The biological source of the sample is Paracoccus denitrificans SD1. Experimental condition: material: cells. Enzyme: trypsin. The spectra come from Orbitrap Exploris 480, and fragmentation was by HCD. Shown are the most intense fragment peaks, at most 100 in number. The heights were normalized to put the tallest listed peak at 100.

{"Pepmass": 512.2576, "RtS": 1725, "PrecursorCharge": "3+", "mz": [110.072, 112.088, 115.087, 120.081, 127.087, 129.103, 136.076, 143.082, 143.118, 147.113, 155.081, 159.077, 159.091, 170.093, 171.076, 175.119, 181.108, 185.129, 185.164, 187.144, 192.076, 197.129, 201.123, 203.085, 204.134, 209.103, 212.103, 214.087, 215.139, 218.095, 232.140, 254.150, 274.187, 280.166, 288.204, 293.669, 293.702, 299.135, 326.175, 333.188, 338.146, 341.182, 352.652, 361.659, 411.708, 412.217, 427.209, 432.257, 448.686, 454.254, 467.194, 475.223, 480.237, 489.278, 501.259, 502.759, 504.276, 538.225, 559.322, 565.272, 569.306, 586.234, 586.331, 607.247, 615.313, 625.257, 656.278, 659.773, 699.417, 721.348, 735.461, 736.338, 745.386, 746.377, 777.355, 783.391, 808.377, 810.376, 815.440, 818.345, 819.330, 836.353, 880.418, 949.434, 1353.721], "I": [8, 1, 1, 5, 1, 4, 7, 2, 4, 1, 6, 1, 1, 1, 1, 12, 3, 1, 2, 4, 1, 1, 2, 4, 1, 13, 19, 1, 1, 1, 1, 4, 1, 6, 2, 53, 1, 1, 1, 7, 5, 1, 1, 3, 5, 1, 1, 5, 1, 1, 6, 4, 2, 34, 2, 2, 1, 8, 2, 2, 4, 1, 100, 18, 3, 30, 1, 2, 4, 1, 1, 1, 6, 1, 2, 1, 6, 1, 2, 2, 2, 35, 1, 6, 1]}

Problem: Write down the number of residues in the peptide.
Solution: 15 residues long.

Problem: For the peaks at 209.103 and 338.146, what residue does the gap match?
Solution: Between the peaks lies a gap of 129.043, matching glutamate (E), for which the residue mass is 129.043.

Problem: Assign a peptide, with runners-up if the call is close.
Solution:
  AHEEASPNLPGVSAR	secure, 99%

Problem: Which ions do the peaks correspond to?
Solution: 175.119 (y1) | 333.188 (y3) | 432.257 (y4) | 489.278 (y5) | 586.331 (y6) | 293.669 (y6^2) | 699.417 (y7) | 209.103 (b2) | 338.146 (b3) | 467.194 (b4) | 538.225 (b5) | 625.257 (b6) | 361.659 (b7^2) | 836.353 (b8) | 949.434 (b9) | 475.223 (b9^2) | 569.306 (y6-NH3) | 607.247 (b6-H2O) | 352.652 (b7-H2O^2) | 818.345 (b8-H2O) | 819.330 (b8-NH3) | 181.108 (a2) | 127.087 (int PG-CO) | 155.081 (int PG) | 159.077 (int AS) | 212.103 (int PN) | 254.150 (int PGV) | 299.135 (int SPN) | 341.182 (int PGVS) | 412.217 (int SPNL) | 110.072 (imm H) | 112.088 (imm R-NH3)

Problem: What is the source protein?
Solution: Peptide deformylase-like (Pden_0645, A1AZR3), residues 87 to 101.

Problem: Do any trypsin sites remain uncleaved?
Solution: The peptide contains none.